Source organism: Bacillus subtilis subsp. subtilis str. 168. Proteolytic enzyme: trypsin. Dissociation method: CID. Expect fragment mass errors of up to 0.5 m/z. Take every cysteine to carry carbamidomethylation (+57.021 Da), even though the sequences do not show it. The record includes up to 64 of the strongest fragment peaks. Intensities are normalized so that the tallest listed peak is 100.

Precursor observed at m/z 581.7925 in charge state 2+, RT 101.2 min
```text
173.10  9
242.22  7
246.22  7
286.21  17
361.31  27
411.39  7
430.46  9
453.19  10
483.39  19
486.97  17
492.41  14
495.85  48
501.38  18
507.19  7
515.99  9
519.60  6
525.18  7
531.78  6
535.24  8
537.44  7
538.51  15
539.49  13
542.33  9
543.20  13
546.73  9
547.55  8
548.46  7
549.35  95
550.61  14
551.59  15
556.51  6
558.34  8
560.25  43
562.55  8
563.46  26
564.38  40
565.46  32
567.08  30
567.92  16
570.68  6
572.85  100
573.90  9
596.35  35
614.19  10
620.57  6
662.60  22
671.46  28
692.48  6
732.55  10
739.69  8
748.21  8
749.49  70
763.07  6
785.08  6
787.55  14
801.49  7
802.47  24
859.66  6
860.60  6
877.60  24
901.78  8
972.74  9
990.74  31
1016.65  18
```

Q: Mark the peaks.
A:
246.22 y2
361.31 y3
492.41 y4
549.35 y5
662.60 y6
749.49 y7
877.60 y8
990.74 y9
495.85 y9 2+
173.10 b1
286.21 b2
501.38 b4
671.46 b6
802.47 b7
1016.65 b9
859.66 y8-H2O
483.39 b4-H2O
596.35 b5-H2O
572.85 precursor-H2O 2+

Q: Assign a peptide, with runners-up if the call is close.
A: [+43.0058]-ELQSLGMDVK
ID confidence: highly likely, 90%
Alternatives: none in contention